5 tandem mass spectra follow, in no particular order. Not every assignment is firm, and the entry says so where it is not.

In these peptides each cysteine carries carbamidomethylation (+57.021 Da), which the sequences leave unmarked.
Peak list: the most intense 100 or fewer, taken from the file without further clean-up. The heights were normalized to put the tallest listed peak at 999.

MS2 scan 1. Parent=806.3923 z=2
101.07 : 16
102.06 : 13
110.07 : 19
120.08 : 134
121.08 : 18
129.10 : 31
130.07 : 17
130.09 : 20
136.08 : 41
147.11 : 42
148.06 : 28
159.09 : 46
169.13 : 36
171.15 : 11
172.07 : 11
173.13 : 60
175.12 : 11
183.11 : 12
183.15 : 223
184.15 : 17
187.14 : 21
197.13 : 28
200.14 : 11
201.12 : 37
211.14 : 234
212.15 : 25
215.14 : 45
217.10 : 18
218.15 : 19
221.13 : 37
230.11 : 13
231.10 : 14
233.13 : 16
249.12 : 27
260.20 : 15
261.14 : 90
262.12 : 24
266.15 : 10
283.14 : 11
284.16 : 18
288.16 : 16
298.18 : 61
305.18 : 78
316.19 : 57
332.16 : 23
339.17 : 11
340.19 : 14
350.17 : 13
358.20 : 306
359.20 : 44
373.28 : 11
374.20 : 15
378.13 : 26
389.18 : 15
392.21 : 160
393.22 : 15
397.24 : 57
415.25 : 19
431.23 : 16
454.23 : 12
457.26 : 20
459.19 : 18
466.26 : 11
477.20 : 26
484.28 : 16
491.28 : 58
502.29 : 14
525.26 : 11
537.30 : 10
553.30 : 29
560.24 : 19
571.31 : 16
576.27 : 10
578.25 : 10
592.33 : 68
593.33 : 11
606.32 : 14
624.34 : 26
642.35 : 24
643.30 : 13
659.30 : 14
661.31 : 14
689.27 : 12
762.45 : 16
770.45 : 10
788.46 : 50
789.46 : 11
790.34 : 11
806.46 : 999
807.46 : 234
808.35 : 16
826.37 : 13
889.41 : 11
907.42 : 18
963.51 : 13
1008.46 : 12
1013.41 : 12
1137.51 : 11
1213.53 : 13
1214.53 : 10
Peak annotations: no assignments
First choice: unknown

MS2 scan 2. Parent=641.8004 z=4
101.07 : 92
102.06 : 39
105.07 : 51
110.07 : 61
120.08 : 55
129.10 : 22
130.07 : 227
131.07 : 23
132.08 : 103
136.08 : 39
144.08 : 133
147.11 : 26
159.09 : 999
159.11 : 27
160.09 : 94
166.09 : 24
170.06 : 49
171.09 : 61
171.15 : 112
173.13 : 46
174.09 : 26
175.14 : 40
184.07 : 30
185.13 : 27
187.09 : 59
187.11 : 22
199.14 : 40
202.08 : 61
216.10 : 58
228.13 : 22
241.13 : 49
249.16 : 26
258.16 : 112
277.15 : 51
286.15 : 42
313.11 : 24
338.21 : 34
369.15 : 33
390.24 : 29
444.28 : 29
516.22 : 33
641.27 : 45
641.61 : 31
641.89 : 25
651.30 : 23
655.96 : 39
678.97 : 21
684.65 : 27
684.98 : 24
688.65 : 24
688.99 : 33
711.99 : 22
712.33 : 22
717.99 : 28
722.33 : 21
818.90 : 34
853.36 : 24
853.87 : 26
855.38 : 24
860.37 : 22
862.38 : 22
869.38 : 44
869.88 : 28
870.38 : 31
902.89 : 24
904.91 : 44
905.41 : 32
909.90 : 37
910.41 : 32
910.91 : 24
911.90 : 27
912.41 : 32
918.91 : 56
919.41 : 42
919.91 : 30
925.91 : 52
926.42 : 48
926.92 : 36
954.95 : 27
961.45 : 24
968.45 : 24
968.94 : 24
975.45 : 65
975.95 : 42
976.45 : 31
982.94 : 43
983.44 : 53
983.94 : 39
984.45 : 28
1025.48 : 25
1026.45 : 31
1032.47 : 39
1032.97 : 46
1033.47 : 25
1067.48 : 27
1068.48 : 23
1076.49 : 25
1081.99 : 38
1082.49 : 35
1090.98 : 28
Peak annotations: no assignments
First choice: no reliable match

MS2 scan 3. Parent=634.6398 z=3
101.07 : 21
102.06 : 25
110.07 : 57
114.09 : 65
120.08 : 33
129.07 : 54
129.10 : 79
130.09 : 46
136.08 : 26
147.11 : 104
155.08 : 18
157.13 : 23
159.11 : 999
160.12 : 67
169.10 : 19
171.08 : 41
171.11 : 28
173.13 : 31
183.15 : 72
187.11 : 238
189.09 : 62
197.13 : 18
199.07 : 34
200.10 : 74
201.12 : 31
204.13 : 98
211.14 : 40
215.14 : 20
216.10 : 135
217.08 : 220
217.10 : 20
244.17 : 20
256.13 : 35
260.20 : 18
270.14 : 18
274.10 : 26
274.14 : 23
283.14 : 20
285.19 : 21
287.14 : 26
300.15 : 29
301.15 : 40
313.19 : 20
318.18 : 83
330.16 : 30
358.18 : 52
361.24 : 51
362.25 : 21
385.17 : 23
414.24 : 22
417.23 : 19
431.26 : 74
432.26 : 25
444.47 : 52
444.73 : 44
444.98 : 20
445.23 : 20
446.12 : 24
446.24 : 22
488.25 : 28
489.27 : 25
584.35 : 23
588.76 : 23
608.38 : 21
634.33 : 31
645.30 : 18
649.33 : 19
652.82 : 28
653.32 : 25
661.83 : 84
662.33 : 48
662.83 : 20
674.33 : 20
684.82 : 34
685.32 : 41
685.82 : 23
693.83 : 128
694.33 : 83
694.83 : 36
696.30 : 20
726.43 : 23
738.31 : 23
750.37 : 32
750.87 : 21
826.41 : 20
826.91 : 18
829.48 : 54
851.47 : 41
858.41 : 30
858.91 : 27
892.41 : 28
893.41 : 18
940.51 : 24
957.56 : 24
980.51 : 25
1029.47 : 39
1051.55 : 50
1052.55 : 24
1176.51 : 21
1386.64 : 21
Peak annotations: no assignments
First choice: not identified

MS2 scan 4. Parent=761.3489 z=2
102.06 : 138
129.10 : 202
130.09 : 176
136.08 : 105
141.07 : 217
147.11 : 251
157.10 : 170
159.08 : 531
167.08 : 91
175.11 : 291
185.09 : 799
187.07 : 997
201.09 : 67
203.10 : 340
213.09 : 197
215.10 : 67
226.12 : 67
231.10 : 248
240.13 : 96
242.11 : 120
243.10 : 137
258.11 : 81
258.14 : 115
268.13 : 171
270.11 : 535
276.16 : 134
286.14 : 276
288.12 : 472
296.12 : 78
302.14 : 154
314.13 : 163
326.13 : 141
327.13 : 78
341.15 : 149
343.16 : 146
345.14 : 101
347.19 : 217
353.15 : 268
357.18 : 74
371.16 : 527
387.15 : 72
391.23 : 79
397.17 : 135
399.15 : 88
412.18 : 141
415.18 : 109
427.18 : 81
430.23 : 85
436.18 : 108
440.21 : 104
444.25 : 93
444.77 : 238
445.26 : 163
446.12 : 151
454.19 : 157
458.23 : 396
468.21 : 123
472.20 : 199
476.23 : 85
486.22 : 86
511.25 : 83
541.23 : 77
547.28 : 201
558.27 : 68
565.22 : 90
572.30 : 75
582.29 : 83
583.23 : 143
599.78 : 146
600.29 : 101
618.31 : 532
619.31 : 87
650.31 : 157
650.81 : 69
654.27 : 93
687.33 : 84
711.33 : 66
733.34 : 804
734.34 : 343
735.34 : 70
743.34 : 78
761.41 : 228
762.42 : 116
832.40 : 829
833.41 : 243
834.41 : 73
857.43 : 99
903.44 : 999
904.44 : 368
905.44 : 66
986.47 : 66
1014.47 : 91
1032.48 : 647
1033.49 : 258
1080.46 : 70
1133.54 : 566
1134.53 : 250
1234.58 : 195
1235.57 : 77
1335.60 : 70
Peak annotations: [(157.10, "y1-H2O"), (175.11, "y1"), (270.11, "y2-H2O"), (288.12, "y2"), (302.14, "b2"), (371.16, "b3-H3PO4"), (387.15, "y3"), (440.21, "y4-H2O"), (458.23, "y4"), (511.25, "y5-H2O"), (565.22, "b5-H3PO4"), (582.29, "y6-H2O"), (600.29, "y6"), (618.31, "y13-H3PO4(2+)"), (857.43, "y9"), (1133.54, "b11")]
First choice: WDS[Phospho]GHAEGAAAVLR selected as M+2
Certainty: 99%
Mods: phosphorylation on S3; Formula: C62H95N20O23P; Matched intensity: 21%; Residues the ladder does not order: W1-D2, S3-H5, A6-G8

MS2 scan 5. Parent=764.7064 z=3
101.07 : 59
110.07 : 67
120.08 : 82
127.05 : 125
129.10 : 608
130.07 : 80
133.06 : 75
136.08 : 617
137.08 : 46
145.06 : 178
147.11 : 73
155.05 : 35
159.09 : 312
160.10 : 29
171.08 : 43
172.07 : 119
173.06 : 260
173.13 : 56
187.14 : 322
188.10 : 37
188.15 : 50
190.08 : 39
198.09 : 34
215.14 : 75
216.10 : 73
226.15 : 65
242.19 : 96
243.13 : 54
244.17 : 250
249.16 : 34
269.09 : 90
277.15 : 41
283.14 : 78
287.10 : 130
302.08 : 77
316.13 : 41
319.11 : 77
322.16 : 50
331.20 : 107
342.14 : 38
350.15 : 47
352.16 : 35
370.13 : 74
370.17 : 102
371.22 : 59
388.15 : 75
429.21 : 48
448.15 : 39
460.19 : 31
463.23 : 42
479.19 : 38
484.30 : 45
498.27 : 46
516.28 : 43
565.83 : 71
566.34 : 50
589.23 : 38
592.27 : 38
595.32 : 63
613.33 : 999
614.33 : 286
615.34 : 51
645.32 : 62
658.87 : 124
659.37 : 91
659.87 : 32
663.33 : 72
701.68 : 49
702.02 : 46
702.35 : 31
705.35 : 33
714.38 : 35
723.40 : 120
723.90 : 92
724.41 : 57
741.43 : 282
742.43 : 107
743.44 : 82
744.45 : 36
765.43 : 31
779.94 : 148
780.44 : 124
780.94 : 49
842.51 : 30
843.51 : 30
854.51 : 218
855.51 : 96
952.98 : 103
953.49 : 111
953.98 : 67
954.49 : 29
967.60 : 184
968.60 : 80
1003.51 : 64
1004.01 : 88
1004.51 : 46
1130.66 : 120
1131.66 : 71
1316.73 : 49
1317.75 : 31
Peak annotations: no assignments
First choice: no reliable match

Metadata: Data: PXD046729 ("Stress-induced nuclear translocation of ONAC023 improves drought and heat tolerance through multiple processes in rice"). Source organism: Oryza sativa. Sample conditions: strain: Zhonghua 11 (japonica); material: seedlings; extract: anti-FLAG immunoprecipitation, in-gel trypsin digest. The data come from LTQ Orbitrap Velos. Expect fragment mass errors of up to 0.5 m/z.